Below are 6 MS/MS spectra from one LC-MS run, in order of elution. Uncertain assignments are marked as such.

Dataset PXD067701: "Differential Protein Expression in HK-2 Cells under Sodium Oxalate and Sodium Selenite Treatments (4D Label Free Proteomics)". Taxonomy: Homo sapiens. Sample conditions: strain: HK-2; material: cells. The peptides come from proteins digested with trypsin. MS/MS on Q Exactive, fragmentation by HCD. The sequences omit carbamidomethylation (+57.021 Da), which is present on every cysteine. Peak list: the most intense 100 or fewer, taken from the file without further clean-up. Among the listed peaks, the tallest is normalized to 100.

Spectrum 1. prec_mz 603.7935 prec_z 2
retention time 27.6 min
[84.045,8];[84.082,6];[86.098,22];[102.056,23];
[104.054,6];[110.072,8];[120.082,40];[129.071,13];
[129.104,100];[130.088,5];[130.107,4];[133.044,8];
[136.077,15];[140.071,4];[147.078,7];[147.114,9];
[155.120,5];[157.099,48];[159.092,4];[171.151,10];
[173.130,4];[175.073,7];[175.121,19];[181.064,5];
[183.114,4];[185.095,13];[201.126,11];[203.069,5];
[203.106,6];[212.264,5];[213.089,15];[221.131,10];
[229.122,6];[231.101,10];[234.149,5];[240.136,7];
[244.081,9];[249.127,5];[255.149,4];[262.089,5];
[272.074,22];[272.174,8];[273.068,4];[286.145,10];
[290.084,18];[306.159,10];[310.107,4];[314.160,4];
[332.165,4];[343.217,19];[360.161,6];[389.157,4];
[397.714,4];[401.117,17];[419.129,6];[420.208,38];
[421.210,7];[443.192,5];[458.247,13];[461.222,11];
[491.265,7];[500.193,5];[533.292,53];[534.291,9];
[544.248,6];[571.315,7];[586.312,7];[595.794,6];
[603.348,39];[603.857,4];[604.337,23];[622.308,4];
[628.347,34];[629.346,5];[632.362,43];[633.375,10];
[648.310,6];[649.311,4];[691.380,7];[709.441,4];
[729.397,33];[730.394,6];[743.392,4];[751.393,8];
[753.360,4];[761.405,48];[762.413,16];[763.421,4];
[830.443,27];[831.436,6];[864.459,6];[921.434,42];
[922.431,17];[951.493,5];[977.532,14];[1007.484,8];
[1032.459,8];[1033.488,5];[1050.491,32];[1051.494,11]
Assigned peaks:
84.045: imm. E-H2O
86.098: imm. L/I
102.056: imm. E
104.054: imm. M
129.104: a2
130.107: a2 isotope
133.044: imm. C(cam)
157.099: b2
175.121: y1
201.126: VE-CO internal
229.122: VE internal
262.089: EC-CO internal
272.074: EC-H2O internal
286.145: b3
290.084: EC internal
306.159: y2
401.117: ECE-H2O internal
419.129: ECE internal
420.208: y3
421.210: y3 isotope
458.247: VINM internal
461.222: y7²⁺
533.292: y4
534.291: y4 isotope
632.362: y5
743.392: y6-H2O
761.405: y6
762.413: y6 isotope
763.421: y6 2nd isotope
921.434: y7
922.431: y7 isotope
1032.459: b9
1050.491: y8
1051.494: y8 isotope
Top candidate: GVECEVINMR (99%)
Modifications: only the fixed ones
Share of listed intensity explained: 54%
Order taken from the database: G1-V2

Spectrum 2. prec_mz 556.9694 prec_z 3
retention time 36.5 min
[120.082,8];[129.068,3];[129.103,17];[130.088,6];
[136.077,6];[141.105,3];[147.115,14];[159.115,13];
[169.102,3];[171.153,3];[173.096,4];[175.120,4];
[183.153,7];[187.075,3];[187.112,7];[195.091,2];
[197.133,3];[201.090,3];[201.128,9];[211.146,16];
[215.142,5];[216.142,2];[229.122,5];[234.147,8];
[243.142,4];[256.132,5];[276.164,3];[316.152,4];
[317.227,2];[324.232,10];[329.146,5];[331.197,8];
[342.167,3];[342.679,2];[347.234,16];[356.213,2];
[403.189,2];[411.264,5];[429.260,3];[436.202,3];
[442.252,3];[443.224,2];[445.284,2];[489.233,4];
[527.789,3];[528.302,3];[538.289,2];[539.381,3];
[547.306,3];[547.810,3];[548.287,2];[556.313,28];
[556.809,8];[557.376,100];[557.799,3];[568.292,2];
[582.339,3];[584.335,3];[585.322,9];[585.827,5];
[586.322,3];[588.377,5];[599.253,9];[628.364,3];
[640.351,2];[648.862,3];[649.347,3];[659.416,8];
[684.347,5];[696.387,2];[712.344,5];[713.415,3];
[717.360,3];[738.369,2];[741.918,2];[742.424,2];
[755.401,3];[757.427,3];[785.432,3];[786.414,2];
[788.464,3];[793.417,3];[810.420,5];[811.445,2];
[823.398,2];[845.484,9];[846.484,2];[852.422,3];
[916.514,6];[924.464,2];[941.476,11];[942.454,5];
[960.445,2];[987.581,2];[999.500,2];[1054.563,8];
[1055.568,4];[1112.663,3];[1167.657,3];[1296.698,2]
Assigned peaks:
129.103: y1-H2O
130.088: y1-NH3
147.115: y1
159.115: y3²⁺
169.102: b2-H2O
187.112: b2
256.132: b3-H2O
317.227: y3
445.284: y4
527.789: y9²⁺
582.339: y5
584.335: y10²⁺
696.387: y6
793.417: y7-NH3
941.476: y8
1054.563: y9
1055.568: y9 isotope
1167.657: y10
1296.698: y11
Top candidate: VSSVELLMNNHQGIK (99%)
Modifications: none
Share of listed intensity explained: 19%
Order taken from the database: V1-S2, S3-V4, M8-N9, G13-I14

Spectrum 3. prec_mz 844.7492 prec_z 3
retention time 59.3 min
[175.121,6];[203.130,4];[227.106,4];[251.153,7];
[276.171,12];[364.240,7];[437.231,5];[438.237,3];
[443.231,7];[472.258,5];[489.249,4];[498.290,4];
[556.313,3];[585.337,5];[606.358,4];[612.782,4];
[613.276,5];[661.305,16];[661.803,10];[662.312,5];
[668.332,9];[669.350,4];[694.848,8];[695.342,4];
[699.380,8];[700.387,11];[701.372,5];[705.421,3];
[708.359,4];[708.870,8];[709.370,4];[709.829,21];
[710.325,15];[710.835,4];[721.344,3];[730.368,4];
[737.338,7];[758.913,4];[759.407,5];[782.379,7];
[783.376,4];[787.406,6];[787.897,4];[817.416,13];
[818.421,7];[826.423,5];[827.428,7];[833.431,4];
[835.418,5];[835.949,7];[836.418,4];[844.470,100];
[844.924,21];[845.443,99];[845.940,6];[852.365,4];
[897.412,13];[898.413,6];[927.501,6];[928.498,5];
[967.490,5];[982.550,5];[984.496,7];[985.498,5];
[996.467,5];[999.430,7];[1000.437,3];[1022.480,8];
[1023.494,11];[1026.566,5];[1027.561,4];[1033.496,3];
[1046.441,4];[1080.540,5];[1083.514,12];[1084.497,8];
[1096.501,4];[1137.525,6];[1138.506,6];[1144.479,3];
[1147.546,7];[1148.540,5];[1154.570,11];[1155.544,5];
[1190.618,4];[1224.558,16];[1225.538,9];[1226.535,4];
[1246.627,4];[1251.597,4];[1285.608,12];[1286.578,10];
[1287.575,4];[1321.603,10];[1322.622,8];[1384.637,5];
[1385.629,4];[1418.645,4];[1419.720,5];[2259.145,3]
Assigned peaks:
175.121: y1
443.231: b4
556.313: b5
668.332: y5
782.379: y6
783.376: y6 isotope
897.412: y7
898.413: y7 isotope
967.490: b9-NH3
984.496: b9
985.498: b9 isotope
996.467: y8
1083.514: y9
1137.525: y10-NH3
1147.546: b10
1148.540: b10 isotope
1246.627: b11
1285.608: y11
1384.637: y12
1385.629: y12 isotope
Top candidate: ANKEILDEAYVMASVDNPHVCR selected as M+1 (99%)
Modifications: only the fixed ones
Share of listed intensity explained: 16%
Order taken from the database: A1-E4, L6-A9, M12-A13, P18-C21

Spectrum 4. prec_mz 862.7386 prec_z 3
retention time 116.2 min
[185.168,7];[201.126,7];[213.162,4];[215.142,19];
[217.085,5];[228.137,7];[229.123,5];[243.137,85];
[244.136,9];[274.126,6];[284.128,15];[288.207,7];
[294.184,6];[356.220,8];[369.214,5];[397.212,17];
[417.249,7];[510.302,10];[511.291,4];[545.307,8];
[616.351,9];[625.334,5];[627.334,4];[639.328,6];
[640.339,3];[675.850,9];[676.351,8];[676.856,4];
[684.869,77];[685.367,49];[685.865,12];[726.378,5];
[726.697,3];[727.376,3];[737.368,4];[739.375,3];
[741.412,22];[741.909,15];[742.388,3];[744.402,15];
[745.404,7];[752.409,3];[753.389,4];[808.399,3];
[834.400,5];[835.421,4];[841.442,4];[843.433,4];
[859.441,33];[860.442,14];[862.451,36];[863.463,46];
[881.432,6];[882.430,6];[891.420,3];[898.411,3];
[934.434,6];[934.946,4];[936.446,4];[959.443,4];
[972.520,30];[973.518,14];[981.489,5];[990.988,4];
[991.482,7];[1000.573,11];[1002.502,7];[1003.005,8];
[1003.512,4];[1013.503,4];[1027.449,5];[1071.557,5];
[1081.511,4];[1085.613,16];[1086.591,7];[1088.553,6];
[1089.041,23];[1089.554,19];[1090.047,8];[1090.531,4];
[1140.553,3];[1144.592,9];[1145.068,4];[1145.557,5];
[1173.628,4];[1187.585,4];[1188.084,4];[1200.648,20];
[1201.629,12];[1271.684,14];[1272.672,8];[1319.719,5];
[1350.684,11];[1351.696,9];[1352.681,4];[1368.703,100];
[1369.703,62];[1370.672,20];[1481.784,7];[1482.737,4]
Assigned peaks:
217.085: b2
294.184: y2
675.850: y11²⁺
676.351: y11²⁺ isotope
676.856: y11²⁺ 2nd isotope
834.400: y14²⁺
882.430: y15-NH3²⁺
898.411: y7
934.434: y16²⁺
990.988: y17²⁺
991.482: y17²⁺ isotope
1027.449: y8
1140.553: y9
1350.684: y11
1351.696: y11 isotope
Top candidate: SEDCILSLDSDPLLEMKDDDFK selected as M+1 (80%)

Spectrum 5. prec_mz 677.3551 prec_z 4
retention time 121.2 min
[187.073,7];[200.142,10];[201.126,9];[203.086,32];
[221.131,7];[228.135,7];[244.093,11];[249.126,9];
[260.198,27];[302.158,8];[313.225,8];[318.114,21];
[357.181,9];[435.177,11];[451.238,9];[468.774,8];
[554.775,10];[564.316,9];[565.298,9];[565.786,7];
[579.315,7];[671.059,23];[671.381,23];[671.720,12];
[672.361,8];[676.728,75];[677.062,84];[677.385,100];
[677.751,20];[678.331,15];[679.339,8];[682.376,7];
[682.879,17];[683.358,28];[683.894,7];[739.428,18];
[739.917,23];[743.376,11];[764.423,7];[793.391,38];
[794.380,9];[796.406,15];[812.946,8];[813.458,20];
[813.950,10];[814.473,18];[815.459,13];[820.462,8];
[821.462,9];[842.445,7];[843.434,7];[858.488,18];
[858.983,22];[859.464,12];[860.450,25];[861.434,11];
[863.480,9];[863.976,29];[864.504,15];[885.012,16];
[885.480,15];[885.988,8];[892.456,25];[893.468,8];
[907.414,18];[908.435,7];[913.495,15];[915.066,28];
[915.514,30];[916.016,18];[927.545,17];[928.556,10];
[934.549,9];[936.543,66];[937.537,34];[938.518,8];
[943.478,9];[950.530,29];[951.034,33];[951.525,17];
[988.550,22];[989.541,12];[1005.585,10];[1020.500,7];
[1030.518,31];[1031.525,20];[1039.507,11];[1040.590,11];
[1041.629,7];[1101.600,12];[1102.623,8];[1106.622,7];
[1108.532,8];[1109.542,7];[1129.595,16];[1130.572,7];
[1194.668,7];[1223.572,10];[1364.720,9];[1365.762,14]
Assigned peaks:
200.142: a2
228.135: b2
565.298: y9²⁺
743.376: y12²⁺
796.406: y6
843.434: y14²⁺
907.414: b8
943.478: y7
1020.500: b9
1030.518: y8
1031.525: y8 isotope
1129.595: y9
Top candidate: INGDKTDYLTVDQLVSFLNEHQR selected as M+1 (90%)
Modifications: none
Share of listed intensity explained: 9%
Order taken from the database: I1-N2, G3-Y8, T10-V11, D12-L14, L18-R23

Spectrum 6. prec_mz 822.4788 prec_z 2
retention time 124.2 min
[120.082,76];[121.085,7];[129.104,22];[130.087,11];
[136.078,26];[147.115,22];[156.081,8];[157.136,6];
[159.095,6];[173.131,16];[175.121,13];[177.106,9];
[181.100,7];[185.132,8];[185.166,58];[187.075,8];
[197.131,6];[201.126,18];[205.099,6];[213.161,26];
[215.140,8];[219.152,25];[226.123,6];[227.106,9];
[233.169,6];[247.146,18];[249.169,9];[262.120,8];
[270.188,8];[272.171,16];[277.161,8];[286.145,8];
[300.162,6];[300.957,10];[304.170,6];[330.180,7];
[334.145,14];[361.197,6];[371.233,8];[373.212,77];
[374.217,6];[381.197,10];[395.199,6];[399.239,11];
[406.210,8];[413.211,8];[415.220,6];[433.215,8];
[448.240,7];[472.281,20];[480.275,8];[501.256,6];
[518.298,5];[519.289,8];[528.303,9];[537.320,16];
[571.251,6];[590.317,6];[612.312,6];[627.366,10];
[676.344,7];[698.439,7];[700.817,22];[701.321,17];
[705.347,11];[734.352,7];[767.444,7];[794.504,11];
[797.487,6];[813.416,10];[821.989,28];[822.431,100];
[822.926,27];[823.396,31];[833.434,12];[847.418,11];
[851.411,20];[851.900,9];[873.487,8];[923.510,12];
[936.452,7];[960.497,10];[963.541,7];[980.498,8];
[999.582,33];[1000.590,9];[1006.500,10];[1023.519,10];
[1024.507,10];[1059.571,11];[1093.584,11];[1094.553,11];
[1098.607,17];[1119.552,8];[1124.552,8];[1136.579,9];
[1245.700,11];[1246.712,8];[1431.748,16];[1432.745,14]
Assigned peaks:
120.082: imm. F
121.085: imm. F isotope
129.104: y1-H2O
130.087: y1-NH3
147.115: y1
185.166: a2
213.161: b2
373.212: y3
374.217: y3 isotope
415.220: SDVL internal
472.281: y4
698.439: y6
847.418: b8
999.582: y9
1000.590: y9 isotope
1059.571: b10
1245.700: y11
1246.712: y11 isotope
1431.748: y13
1432.745: y13 isotope
Top candidate: LVGEFVSDVLLVPEK (99%)
Modifications: none
Share of listed intensity explained: 33%
Order taken from the database: L1-V2, G3-E4, F5-V6, S7-D8, P13-E14